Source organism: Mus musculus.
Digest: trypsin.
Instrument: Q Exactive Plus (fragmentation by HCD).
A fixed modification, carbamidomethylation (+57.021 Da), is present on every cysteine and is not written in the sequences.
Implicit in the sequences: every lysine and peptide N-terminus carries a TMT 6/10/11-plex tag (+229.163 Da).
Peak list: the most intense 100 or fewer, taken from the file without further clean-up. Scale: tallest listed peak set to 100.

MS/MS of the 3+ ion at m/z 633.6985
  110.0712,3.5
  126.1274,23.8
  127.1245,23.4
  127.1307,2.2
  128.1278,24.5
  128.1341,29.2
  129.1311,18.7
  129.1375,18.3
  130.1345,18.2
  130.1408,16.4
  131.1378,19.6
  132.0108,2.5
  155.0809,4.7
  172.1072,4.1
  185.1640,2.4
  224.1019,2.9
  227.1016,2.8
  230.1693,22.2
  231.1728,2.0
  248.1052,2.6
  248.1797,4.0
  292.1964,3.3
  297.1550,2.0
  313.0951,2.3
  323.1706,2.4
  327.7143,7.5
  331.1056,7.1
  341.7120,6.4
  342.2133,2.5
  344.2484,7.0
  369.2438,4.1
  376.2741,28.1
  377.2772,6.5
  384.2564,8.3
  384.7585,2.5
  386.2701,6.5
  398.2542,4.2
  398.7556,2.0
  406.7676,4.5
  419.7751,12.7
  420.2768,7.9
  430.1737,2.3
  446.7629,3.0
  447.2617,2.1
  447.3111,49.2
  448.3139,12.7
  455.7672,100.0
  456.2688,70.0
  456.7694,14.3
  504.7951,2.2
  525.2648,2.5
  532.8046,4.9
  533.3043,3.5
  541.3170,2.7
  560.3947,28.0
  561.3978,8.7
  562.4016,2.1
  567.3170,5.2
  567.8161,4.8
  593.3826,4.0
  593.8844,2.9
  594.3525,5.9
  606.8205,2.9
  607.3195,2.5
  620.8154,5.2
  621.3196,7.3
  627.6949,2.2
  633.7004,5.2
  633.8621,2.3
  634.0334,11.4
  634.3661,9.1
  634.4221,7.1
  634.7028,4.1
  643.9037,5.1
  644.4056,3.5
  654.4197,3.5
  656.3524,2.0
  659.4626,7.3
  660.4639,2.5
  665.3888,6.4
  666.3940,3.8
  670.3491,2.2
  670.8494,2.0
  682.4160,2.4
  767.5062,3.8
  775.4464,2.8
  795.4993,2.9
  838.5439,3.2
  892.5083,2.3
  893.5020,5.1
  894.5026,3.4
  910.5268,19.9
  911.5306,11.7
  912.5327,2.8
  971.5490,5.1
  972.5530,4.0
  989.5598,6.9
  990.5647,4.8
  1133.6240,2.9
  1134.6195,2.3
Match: RPGAALDP(+15.99)GCVIAK [doubtful, 30%]
Measured neutral mass: 1898.074 Da
Peak assignments: 126.1274 is reporter ion, 127.1245 is reporter ion, 127.1307 is reporter ion, 128.1278 is reporter ion, 128.1341 is reporter ion, 129.1311 is reporter ion, 129.1375 is reporter ion, 130.1345 is reporter ion, 130.1408 is reporter ion, 131.1378 is reporter ion, 155.0809 is int(PG), 230.1693 is cleaved tag, 231.1728 is cleaved tag 13C, 297.1550 is int(PGAA), 331.1056 is int(P(+15.99)GC), 341.7120 is b5++, 342.2133 is b5++ 13C, 376.2741 is y1, 377.2772 is y1 13C, 386.2701 is b1, 398.2542 is b6++, 398.7556 is b6++ 13C, 430.1737 is int(P(+15.99)GCV), 446.7629 is b7-H2O++, 447.2617 is b7-H2O++ 13C, 447.3111 is y2, 448.3139 is y2 13C, 455.7672 is b7++, 456.2688 is b7++ 13C, 456.7694 is b7++ 13C2, 525.2648 is int(PGAALD), 560.3947 is y3, 561.3978 is y3 13C, 562.4016 is y3 13C2, 594.3525 is b4-NH3, 620.8154 is b10++, 621.3196 is b10++ 13C, 627.6949 is prec-H2O+++, 633.7004 is prec+++, 634.0334 is prec+++ 13C, 634.3661 is prec+++ 13C2, 634.7028 is prec+++ 13C3, 654.4197 is a5, 659.4626 is y4, 660.4639 is y4 13C, 665.3888 is b5-NH3, 666.3940 is b5-NH3 13C, 670.3491 is b11++, 670.8494 is b11++ 13C, 682.4160 is b5, 767.5062 is a6, 795.4993 is b6, 892.5083 is b7-H2O, 893.5020 is b7-NH3, 894.5026 is b7-NH3 13C, 910.5268 is b7, 911.5306 is b7 13C, 912.5327 is b7 13C2, 989.5598 is y7, 990.5647 is y7 13C